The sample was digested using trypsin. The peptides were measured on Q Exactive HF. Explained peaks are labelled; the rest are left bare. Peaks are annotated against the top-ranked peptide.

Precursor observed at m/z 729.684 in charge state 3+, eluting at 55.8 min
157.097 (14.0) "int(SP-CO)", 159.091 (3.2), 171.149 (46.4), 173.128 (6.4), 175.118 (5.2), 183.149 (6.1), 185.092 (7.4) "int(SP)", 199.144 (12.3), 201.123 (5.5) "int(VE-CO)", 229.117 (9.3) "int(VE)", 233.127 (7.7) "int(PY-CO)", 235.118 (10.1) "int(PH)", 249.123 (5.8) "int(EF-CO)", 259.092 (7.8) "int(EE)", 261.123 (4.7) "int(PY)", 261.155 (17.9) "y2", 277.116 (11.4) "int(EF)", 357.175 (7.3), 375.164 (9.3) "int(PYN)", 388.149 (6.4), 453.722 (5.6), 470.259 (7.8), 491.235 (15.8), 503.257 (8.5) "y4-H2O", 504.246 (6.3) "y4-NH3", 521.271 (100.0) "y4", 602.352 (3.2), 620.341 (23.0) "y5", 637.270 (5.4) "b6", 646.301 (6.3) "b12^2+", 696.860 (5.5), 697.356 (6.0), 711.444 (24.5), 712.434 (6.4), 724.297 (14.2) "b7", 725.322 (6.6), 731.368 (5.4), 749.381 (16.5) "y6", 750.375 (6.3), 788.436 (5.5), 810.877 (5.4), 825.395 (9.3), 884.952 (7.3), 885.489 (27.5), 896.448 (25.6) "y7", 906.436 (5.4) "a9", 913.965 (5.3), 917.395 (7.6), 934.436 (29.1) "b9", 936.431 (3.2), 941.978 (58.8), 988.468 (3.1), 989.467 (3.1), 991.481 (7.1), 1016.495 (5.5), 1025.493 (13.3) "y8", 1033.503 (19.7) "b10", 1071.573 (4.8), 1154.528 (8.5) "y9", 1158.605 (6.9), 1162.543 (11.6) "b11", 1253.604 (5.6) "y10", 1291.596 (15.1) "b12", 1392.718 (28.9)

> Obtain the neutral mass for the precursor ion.
By the relation M = (m/z − 1.00728) × 3, M is 2186.030 Da.

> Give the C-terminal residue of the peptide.
That is lysine (K).

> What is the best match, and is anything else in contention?
SSNNPHSPIVEEFQ(deam)VPYNK
Assignment confidence: 99%

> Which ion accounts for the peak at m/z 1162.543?
Ion b11 is the peak at m/z 1162.543: the first 11 residues (SSNNPHSPIVE), charge 1+.

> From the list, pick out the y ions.
y2, y4, y5, y6, y7, y8, y9 and y10.